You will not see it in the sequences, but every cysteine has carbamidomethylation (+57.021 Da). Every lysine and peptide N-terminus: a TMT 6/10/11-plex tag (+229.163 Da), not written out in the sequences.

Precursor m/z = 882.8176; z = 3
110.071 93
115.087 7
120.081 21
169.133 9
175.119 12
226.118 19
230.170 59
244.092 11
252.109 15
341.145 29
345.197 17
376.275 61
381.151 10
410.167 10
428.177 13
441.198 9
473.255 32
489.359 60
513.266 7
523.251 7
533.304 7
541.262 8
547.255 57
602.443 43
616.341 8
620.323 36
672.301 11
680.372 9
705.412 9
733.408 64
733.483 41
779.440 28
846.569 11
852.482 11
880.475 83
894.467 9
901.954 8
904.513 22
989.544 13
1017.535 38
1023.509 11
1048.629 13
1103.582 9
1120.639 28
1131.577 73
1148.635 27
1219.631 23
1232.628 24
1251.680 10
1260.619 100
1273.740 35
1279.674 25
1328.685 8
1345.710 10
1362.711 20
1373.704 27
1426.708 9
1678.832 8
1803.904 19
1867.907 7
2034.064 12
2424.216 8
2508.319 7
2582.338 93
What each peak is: 376.275: y1 +K | 489.359: y2 +I | 602.443: y3 +I | 733.483: y4 +M | 846.569: y5 +L | 1048.629: y7 +DS | 1273.740: y9 +PQ | 473.255: b2 +QD | 620.323: b3 +F | 733.408: b4 +I | 880.475: b5 +F | 1017.535: b6 +H | 1131.577: b7 +N | 1260.619: b8 +E | 1373.704: b9 +L | 705.412: a4 | 852.482: a5 | 989.544: a6 | 1103.582: a7 | 1232.628: a8 | 1345.710: a9 | 226.118: internal-PQ | 244.092: internal-NE | 252.109: internal-HN | 341.145: internal-PQD | 381.151: internal-HNE | 428.177: internal-PQDS | 523.251: internal-DFIF | 541.262: internal-PQDSL | 672.301: internal-PQDSLM | 110.071: imm. H | 120.081: imm. F | 230.170: intact tag
Top candidate: QDFIFHNELPQDSLMIIK
Estimated confidence: high
Formula: C116[13C]8H194N26[15N]2O33S
Theoretical neutral mass: 2645.4293 Da
Order taken from the database: Q1-D2, P10-Q11, D12-S13

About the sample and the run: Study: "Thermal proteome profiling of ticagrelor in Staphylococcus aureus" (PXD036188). The sample derives from Staphylococcus aureus. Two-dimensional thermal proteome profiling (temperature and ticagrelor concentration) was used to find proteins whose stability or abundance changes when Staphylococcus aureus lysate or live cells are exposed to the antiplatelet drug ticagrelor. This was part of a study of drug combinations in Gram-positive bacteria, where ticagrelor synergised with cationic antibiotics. Cells or lysate treated with ticagrelor doses, heated across a temperature range; soluble protein collected, processed by modified SP3, trypsin-digested, TMT-labelled, analysed by shotgun LC-MS/MS on a Q Exactive Orbitrap. Experimental condition: tmt mix: ticagrelor doses and temperatures (2D thermal proteome profiling). The digestion used trypsin. Spectrometer: Q Exactive.